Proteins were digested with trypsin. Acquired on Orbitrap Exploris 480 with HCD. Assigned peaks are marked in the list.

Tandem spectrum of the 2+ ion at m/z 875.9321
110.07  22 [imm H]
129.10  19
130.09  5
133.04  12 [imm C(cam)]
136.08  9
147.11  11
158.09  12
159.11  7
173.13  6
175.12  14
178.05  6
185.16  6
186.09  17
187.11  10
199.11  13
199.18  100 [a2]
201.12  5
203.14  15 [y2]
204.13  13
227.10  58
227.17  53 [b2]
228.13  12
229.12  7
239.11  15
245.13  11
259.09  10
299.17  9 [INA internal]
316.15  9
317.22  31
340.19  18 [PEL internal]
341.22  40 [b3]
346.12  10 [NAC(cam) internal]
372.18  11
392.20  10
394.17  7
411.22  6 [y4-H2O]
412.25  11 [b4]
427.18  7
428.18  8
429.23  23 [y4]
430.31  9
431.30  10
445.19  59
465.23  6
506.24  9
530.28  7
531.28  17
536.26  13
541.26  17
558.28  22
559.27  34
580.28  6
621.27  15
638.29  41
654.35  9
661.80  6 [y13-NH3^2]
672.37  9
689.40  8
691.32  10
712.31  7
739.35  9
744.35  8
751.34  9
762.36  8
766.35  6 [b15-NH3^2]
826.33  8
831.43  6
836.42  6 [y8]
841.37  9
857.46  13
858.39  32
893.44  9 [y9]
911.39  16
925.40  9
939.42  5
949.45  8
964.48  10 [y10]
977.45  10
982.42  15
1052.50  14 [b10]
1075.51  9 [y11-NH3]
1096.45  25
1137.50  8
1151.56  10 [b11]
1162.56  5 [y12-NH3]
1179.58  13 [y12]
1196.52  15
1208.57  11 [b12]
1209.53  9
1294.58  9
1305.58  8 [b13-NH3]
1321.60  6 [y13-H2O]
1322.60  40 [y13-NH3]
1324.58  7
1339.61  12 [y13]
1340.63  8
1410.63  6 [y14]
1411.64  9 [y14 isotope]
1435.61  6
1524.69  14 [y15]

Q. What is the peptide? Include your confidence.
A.
#1 IINAC(cam)SQAGHVGNPELA (99%)

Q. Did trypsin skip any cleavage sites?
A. It has none.

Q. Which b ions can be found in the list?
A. b2, b3, b4, b10, b11 and b12.

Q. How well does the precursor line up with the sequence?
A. Calculated m/z: 875.9307; error: +1.6 ppm.